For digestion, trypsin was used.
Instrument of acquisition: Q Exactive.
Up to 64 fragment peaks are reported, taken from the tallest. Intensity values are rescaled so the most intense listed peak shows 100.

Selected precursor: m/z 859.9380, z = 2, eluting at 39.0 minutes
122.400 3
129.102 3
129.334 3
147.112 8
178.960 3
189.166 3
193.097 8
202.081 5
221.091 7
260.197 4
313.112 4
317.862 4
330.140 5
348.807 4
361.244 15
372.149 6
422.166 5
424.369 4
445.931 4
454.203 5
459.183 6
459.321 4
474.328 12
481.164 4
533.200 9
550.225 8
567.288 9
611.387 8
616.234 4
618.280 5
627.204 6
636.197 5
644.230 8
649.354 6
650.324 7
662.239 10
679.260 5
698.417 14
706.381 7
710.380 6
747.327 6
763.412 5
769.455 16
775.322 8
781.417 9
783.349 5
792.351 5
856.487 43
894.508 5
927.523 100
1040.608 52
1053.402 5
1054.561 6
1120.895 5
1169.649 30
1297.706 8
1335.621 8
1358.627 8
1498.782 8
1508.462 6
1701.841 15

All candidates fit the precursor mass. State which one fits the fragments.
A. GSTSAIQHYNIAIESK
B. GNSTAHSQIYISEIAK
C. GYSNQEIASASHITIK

The answer is GYSNQEIASASHITIK, option C.

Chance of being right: 0.99
Labelled peaks: y1 (147.11) | y2 (260.20) | y3 (361.24) | y4 (474.33) | y5 (611.39) | y6 (698.42) | y7 (769.46) | y8 (856.49) | y9 (927.52) | y10 (1040.61) | y11 (1169.65) | y12 (1297.71) | y12^2+ (649.35) | y13^2+ (706.38) | y14 (1498.78) | b2 (221.09) | b4 (422.17) | b5 (550.23) | b6 (679.26) | b7 (792.35) | b13 (1358.63) | y1-H2O (129.10) | b5-NH3 (533.20) | b6-NH3 (662.24) | b7-NH3 (775.32) | a2 (193.10) | internal SN (202.08) | internal SNQ (330.14) | internal NQE (372.15) | internal SNQE (459.18)